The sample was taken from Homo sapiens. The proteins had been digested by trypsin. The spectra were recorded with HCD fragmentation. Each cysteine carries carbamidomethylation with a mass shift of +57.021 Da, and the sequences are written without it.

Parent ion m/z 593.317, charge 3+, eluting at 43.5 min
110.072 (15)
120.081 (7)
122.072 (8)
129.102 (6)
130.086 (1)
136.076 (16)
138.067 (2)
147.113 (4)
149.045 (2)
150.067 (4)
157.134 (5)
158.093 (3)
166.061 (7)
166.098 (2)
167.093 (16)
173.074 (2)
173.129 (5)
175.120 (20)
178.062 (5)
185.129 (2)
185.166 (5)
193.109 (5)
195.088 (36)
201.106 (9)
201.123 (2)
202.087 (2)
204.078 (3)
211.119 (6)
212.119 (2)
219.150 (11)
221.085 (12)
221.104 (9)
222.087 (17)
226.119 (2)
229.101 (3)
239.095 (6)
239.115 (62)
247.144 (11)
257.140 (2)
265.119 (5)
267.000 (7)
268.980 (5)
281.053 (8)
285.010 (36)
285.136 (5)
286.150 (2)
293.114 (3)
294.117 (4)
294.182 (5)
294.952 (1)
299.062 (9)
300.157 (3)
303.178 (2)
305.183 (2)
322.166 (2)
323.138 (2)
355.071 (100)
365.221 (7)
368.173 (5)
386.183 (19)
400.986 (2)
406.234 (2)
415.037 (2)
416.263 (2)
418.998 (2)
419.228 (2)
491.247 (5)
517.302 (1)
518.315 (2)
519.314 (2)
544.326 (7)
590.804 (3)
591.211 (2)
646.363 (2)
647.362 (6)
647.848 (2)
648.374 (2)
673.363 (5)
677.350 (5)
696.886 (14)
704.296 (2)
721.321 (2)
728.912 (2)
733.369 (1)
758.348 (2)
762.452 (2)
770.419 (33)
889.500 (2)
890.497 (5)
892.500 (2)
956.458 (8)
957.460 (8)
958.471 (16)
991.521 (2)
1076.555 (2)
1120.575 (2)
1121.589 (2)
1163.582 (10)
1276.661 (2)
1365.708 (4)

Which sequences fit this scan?
1. THFVISTYREQLQR: very strong

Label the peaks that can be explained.
Imm-H	110.072
Imm-F	120.081
Imm-Y	136.076
y1-NH3	158.093
y1	175.120
a2	211.119
b2-H2O	221.104
b2	239.115
y2-NH3	286.150
y2	303.178
b3-H2O	368.173
b3	386.183
y6-H2O++	406.234
y3	416.263
y4	544.326
y9++	590.804
y5	673.363
y11++	696.886
y12++	770.419
y8-NH3	1076.555
y9-NH3	1163.582
y10-NH3	1276.661